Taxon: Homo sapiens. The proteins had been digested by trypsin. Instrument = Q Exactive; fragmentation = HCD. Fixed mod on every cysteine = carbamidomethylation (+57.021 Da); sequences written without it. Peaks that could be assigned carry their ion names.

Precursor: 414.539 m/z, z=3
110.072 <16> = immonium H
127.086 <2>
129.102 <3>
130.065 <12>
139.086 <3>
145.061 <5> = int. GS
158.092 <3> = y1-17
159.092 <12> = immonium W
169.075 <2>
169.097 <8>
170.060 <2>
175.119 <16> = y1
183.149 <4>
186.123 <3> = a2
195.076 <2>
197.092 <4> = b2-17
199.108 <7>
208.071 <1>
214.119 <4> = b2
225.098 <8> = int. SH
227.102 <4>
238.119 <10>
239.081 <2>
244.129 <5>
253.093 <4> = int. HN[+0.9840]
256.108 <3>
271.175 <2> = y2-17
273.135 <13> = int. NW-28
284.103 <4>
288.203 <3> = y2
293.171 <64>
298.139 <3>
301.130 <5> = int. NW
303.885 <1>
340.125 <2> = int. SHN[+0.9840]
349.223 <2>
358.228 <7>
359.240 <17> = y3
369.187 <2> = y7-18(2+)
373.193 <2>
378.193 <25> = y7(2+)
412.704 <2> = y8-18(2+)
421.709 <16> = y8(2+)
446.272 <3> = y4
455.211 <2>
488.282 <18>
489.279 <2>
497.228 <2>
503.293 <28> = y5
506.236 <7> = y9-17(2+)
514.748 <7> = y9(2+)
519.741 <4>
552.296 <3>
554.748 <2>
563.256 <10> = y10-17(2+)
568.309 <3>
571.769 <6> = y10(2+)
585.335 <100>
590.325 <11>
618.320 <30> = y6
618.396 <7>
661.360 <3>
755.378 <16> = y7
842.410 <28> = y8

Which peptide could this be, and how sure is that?
VNWSHN[+0.9840]GSAIR - 99%

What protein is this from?
Myomesin-1 (MYOM1, P52179), residues 1490 to 1500.

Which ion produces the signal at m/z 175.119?
The ion y1 gives the peak at m/z 175.119; it corresponds to the last residue (R), charge 1+.

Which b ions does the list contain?
b2.